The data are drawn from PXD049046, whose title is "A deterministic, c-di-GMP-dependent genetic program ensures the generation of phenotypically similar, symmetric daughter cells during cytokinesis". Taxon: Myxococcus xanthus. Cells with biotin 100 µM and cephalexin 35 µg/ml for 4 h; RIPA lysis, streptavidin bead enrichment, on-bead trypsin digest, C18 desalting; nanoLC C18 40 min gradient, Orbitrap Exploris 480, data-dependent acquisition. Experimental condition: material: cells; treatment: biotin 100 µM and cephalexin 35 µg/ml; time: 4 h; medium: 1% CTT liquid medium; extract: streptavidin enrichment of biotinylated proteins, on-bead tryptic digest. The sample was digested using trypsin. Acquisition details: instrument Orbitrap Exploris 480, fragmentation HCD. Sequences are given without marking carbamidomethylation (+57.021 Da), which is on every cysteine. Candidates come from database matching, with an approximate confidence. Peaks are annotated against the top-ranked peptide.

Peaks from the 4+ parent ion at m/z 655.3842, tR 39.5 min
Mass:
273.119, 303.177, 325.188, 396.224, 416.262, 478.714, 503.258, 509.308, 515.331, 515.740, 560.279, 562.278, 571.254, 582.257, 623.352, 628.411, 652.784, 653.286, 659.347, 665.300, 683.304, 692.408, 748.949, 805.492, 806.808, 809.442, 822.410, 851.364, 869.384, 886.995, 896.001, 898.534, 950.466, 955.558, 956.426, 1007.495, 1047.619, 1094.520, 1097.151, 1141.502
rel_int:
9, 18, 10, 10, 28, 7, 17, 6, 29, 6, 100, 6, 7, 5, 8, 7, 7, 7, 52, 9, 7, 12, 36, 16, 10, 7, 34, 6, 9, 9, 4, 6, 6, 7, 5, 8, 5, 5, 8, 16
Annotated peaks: 748.949 y14++ | 515.331 y5 | 416.262 y4 | 303.177 y3 | 805.492 y15++ | 692.408 y13++ | 325.188 internal-VPQ | 396.224 internal-PQVA | 806.808 y22+++ | 1097.151 y20++ | 623.352 internal-PQVAIN | 628.411 y6 | 955.558 y17++ | 509.308 internal-PQVAI | 898.534 y16++ | 1047.619 y19++
Sequence: TVPQVAINWLLQRPSVSTIVIGAR [0.99]
Modifications: none
Molecular formula: C119H200N34O32
Theoretical neutral mass: 2617.5068 Da
Precursor mass error: +0.3 ppm
Explained intensity: 39%
Cleavages seen: 12 of 23
Observed mass: 2617.508 Da
Order taken from the database: T1-V2, P3-Q4, A6-I7, Q12-T18, G22-R24
Probably co-isolated: NAHSATTWSGQYVGGAEAR (3+, m/z 654.97): 503.258 y5 | 560.279 y6 | 659.347 y7 | 822.410 y8 | 950.466 y9 | 956.426 b9 | 1007.495 y10 | 1094.520 y11 | 1141.502 b11